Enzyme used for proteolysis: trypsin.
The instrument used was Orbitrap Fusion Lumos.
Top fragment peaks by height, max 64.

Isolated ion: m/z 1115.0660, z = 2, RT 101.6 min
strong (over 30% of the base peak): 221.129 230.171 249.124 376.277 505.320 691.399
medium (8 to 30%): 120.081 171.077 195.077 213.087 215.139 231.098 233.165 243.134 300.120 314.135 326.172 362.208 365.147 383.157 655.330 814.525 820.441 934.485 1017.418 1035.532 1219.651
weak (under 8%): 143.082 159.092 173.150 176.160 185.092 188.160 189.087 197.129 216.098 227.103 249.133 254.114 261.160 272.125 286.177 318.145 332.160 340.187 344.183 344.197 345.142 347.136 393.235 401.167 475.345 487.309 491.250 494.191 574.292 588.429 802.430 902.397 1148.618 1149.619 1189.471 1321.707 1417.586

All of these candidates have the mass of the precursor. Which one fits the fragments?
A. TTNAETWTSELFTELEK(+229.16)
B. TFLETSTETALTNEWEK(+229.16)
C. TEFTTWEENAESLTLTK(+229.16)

Choice B, TFLETSTETALTNEWEK(+229.16). b and y ions matched: 2 for A, 11 for B and 2 for C.

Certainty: confident, 99%
Identified fragments:
120.081  imm(F)
159.092  imm(W)
171.077  internal TS-H2O
189.087  internal TS
197.129  internal LT-H2O
213.087  internal ET-H2O
215.139  internal LT
216.098  internal TN
221.129  a2
230.171  whole tag
231.098  internal ET
233.165  internal FL-CO
243.134  internal LE
249.124  b2
261.160  internal FL
286.177  internal TAL
326.172  internal LET-H2O
344.183  internal LET
344.197  b3-H2O
345.142  internal TNE
362.208  b3
376.277  y1
487.309  y2-H2O
491.250  b4
505.320  y2
574.292  b5-H2O
691.399  y3
802.430  y4-H2O
820.441  y4
934.485  y5
1035.532  y6
1148.618  y7
1149.619  y7 M+1
1219.651  y8